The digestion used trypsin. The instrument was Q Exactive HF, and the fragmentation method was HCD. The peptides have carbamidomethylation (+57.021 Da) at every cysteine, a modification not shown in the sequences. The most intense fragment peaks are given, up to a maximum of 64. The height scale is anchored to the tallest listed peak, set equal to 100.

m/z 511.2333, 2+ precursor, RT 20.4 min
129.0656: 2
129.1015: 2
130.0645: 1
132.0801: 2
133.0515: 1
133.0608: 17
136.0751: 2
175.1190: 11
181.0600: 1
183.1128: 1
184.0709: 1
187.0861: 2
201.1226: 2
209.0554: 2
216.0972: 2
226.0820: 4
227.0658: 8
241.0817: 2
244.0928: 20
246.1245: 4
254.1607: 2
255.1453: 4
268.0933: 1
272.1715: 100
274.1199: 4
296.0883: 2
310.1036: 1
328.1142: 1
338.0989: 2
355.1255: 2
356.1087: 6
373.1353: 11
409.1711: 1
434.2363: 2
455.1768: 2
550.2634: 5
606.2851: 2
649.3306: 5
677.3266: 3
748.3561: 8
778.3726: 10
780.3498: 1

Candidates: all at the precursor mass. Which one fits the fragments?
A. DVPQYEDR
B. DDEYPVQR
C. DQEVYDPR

Candidate C: DQEVYDPR. Counting the matched b and y ions gives 1 for A, 1 for B and 7 for C.

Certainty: 0.98
Fragment ions: 136.0751: immonium Y, 175.1190: y1, 216.0972: a2, 226.0820: b2-H2O, 227.0658: b2-NH3, 244.0928: b2, 254.1607: y2-H2O, 255.1453: y2-NH3, 272.1715: y2, 355.1255: b3-H2O, 356.1087: b3-NH3, 373.1353: b3, 455.1768: b4-NH3, 550.2634: y4, 649.3306: y5, 778.3726: y6